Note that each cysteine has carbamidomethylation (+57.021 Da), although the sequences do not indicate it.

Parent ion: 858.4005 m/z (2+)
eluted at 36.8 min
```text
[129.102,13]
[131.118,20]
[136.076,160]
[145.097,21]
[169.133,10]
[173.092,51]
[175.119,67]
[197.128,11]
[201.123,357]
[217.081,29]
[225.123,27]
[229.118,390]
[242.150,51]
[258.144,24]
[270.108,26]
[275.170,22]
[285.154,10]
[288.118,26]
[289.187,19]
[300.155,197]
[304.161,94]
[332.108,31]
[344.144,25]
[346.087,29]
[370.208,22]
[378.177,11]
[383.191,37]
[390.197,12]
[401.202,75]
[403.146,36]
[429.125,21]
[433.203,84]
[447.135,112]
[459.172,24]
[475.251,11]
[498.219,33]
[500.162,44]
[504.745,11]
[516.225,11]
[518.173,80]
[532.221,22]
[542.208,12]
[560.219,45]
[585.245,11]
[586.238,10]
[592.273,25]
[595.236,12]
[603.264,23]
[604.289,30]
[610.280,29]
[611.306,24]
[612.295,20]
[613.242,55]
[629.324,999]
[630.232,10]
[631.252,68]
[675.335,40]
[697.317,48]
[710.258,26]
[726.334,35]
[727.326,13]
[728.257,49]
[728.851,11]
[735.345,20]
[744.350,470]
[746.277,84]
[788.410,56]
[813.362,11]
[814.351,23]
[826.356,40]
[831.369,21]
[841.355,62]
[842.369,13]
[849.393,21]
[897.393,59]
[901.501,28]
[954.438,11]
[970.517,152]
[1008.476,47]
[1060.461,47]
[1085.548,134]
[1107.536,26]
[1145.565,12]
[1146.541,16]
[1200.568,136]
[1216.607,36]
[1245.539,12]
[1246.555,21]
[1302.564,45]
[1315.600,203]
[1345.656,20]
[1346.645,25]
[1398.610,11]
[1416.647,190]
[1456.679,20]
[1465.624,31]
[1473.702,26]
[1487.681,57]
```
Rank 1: DLATDDDIIDPVEER
Confidence: 99%
Modified residues: none
Molecular formula: C71H114N18O31
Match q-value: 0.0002
Measured neutral mass: 1714.786 Da
Stretches of unproven order: D1-L2, P11-V12
Fragment matches: 145.097: int. AT-28, 169.133: int. PV-28, 173.092: int. AT, 175.119: y1, 197.128: int. PV, 201.123: a2, 217.081: int. TD, 229.118: b2, 270.108: int. ATD-18, 288.118: int. ATD, 300.155: b3, 304.161: y2, 332.108: int. TDD, 344.144: int. DDI, 346.087: int. DDD, 383.191: b4-18, 401.202: b4, 403.146: int. ATDD, 433.203: y3, 447.135: int. TDDD, 459.172: int. DDDI, 498.219: b5-18, 516.225: b5, 592.273: y10-17^2+, 603.264: a6, 612.295: y5-17, 613.242: b6-18, 629.324: y5, 631.252: b6, 726.334: y6-18, 727.326: y6-17, 735.345: y13-18^2+, 744.350: y6, 746.277: b7, 841.355: b8-18, 849.393: parent-18^2+, 954.438: b9-18, 970.517: y8, 1085.548: y9, 1200.568: y10, 1315.600: y11, 1416.647: y12, 1487.681: y13

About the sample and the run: Conditions of this sample: material: salivary glands (mature females); extract: soluble protein, trypsin digest. Digest: trypsin. MS used: Q Exactive Plus.